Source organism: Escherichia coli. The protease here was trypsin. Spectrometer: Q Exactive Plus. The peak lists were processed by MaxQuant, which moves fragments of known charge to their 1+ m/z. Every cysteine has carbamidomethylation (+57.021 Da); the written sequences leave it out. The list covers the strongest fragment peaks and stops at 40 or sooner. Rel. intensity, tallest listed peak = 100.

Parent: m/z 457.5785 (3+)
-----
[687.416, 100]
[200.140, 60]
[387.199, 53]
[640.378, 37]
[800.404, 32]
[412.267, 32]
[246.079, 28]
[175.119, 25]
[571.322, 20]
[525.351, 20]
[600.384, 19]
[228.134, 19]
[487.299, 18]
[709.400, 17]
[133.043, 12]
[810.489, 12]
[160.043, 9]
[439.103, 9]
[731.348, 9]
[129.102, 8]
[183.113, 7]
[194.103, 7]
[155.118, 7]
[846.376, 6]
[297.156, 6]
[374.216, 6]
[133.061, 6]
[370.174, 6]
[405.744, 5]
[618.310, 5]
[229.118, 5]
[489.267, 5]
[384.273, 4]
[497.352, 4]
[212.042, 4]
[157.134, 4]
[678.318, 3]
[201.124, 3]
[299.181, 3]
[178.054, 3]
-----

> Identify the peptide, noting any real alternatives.
RAALIDCLAPDR
Match probability: 99%
Not ruled out: -

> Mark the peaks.
133.04 [imm. C(cam)] | 175.12 [y1] | 194.10 [y3(2+)] | 299.18 [b3] | 370.17 [y3-17] | 384.27 [a4] | 387.20 [y3] | 412.27 [b4] | 497.35 [a5] | 525.35 [b5] | 571.32 [y5] | 640.38 [b6] | 731.35 [y6] | 800.40 [b7] | 846.38 [y7]

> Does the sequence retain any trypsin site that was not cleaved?
1 in total, after R1.

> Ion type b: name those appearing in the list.
b3, b4, b5, b6 and b7.

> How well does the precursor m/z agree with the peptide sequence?
Error 0.0 ppm vs. calculated m/z 457.5785.

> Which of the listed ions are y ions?
y1, y3, y5, y6 and y7.